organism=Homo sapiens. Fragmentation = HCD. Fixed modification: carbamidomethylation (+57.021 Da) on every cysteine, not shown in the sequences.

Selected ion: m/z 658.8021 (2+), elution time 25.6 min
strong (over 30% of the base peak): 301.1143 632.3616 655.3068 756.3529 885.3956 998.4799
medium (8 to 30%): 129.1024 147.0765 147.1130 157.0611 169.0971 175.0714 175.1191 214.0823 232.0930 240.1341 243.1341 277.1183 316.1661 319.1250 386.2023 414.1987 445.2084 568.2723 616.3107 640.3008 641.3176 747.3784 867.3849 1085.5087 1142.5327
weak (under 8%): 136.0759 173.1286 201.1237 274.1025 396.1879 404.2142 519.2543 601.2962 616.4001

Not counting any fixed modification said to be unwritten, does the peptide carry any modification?
Yes, it carries deamidation on Q6.

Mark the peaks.
y1-H2O: 129.1024
imm. Y: 136.0759
a2: 147.0765
y1: 147.1130
b2-H2O: 157.0611
int(SI-CO): 173.1286
b2: 175.0714
int(SI): 201.1237
b3-H2O: 214.0823
b3: 232.0930
int(IQ[+0.9840]): 243.1341
b4-H2O: 301.1143
b4: 319.1250
b5-H2O: 414.1987
y6: 568.2723
y7: 655.3068
y8: 756.3529
y9-H2O: 867.3849
y9: 885.3956
y10: 998.4799
y11: 1085.5087
y12: 1142.5327

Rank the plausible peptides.
* SSGSIQ[+0.9840]TSGGSGYK 99%

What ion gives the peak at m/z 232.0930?
That's b3 at m/z 232.0930, in other words the first 3 residues (SSG), charge 1+.

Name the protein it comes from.
Keratin, type II cytoskeletal 2 oral (KRT76, Q01546), residues 601 to 614.

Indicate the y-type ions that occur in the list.
y1, y6, y7, y8, y9, y10, y11 and y12.